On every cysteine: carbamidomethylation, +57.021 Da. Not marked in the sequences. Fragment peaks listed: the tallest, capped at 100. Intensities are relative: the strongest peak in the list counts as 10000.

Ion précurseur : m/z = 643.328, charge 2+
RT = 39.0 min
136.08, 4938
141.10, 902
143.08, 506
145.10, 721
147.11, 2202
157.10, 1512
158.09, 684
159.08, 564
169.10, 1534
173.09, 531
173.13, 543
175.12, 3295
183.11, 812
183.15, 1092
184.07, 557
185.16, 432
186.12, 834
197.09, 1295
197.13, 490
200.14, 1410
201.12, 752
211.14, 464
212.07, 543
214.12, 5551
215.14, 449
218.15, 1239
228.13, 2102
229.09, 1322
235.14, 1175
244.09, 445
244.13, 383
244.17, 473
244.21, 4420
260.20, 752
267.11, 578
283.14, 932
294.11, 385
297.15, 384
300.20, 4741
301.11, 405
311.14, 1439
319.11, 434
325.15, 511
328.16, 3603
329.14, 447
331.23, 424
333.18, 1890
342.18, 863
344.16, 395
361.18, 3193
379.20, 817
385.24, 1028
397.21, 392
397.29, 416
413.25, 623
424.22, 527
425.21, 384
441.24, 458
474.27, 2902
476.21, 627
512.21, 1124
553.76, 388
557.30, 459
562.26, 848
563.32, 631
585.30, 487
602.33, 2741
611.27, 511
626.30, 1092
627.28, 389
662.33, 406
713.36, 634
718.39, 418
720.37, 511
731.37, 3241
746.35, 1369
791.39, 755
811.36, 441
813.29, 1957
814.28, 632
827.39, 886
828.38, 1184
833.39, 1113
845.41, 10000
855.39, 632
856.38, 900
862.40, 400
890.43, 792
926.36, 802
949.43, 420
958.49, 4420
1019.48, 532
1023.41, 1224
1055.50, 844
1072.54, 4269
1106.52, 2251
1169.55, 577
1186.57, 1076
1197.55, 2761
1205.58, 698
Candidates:
- VNNLNEQLGER 99%
PTMs: none | Molecular formula: C52H88N18O20 | Share of listed intensity explained: 47% | Protein: Uncharacterized protein (EHI_025310, C4M318) | Position in protein: 281-291 | Organism: Entamoeba histolytica | Residues the ladder does not order: G9-E10
Marked peaks:
mz,ion
158.09,y1-NH3
175.12,y1
186.12,a2
197.09,b2-NH3
200.14,int. NL-CO
214.12,b2
228.13,int. NL
229.09,int. NN
244.09,int. NE
311.14,b3-NH3
328.16,b3
342.18,int. NNL
344.16,y3-NH3
361.18,y3
413.25,a4
424.22,b4-NH3
441.24,b4
474.27,y4
585.30,y5-NH3
602.33,y5
713.36,y6-H2O
731.37,y6
827.39,y7-H2O
828.38,y7-NH3
845.41,y7
958.49,y8
1072.54,y9
1169.55,y10-NH3
1186.57,y10

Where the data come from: Sample: Entamoeba histolytica HM-1:IMSS. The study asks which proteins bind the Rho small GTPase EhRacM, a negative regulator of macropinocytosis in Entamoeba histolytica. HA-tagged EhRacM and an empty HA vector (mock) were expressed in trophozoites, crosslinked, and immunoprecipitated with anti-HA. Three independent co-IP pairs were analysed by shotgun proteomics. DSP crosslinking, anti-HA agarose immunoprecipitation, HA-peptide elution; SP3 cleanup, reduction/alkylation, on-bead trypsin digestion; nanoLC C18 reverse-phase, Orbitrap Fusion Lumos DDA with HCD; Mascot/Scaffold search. Experimental condition: strain: HM-1:IMSS; material: trophozoites; genotype: empty vector (pEhEx-HA mock); treatment: DSP crosslinking; medium: BIS medium; extract: anti-HA co-immunoprecipitation eluate. Protein digestion was performed with trypsin. For these measurements the instrument was Orbitrap Fusion Lumos.